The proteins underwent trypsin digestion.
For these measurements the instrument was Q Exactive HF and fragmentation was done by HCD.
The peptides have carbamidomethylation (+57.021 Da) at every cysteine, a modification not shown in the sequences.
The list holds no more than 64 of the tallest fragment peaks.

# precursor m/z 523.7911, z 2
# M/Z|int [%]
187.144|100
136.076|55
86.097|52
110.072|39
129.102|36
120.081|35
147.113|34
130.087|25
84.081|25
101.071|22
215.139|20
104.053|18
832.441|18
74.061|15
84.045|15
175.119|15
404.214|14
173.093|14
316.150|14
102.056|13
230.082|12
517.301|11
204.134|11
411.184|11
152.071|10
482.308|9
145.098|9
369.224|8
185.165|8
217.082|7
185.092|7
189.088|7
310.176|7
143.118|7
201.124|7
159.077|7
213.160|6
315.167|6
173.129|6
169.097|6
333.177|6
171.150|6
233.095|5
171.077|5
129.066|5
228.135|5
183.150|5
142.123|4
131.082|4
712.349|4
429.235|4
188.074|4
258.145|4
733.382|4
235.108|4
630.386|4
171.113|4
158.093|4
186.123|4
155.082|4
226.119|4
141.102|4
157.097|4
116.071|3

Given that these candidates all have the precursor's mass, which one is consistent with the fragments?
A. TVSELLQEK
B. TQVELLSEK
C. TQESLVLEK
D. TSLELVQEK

Option: A; peptide: TVSELLQEK. The matched b and y ions number 5 for A, 1 for B, 1 for C and 3 for D.

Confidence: very high
Ion assignments:
- 74.061: a1+
- 84.045: imm(E-H2O)
- 84.081: imm(K-NH3)
- 86.097: imm(L/I)
- 101.071: imm(Q)
- 102.056: imm(E)
- 129.102: y1-H2O+
- 130.087: y1-NH3+
- 147.113: y1+
- 173.129: a2+
- 201.124: b2+
- 258.145: y2-H2O+
- 316.150: int. VSE
- 404.214: y3+
- 429.235: int. VSEL
- 517.301: y4+
- 630.386: y5+